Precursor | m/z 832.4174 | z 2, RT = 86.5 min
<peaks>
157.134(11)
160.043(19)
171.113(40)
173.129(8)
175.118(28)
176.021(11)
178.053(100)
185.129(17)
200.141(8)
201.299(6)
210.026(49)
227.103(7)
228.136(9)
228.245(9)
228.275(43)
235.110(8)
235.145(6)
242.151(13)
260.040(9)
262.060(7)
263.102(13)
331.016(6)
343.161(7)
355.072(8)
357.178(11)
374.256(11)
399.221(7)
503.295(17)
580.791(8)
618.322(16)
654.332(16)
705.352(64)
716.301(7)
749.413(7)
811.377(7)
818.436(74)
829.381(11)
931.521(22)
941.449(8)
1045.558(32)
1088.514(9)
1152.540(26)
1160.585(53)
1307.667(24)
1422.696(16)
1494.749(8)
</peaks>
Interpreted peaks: y1 +R at 175.118, y3 +AK at 374.256, y4 +E at 503.295, y5 +D at 618.322, y6 +S at 705.352, y7 +I at 818.436, y8 +L at 931.521, y9 +N at 1045.558, y10 +D at 1160.585, y10^2 at 580.791, y11 +F at 1307.667, y11^2 at 654.332, y12 +D at 1422.696, b2 +GL at 171.113, b3 +A at 242.151, b4 +D at 357.178, b7-NH3 at 716.301, b8-NH3 at 829.381, int. LA-CO at 157.134, int. LA at 185.129, int. AK at 200.141, int. NL at 228.136, int. DF-CO at 235.110, int. DF at 263.102, int. DNL at 343.161
Peptide: GLADFDNLISDEAKR
How sure: 0.99
Modified residues: none | Elemental formula: C71H114N20O26 | Calculated mass: 1662.8213 Da | Error: -0.6 ppm | Explained intensity: 60% | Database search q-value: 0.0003 | Protein match: Ant venom allergen Sol i 2/4 domain-containing protein (DBV15_11912, A0A4S2KN37) | Neutral mass: 1662.820 Da | Order taken from the database: G1-L2, A13-K14

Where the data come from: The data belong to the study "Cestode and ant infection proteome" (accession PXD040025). Species sampled: Temnothorax nylanderi. Protease used: trypsin. Data were collected with HCD fragmentation on Q Exactive HF.